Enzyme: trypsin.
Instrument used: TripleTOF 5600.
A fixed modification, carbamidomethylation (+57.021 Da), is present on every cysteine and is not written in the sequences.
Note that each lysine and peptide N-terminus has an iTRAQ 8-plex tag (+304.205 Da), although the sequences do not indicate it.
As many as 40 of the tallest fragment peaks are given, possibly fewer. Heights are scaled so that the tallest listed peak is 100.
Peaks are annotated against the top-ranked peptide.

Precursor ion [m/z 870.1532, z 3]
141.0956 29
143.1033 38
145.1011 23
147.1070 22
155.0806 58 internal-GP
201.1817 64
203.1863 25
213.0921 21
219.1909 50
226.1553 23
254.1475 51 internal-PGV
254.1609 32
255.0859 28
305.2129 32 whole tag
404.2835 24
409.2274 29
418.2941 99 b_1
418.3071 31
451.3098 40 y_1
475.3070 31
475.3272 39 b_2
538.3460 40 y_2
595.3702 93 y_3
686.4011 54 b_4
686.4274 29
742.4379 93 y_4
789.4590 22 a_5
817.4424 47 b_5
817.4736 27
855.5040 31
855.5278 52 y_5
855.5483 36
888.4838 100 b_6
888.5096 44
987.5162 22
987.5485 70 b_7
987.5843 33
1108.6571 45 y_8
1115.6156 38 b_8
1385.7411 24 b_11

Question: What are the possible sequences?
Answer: LGPNMAVQGNVDPGVLFGSK (0.99)

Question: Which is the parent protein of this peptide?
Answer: Uroporphyrinogen decarboxylase (Ahy_A07g031740, A0A445C511), residues 349 to 368.

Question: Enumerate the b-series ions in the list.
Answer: b1, b2, b4, b5, b6, b7, b8 and b11.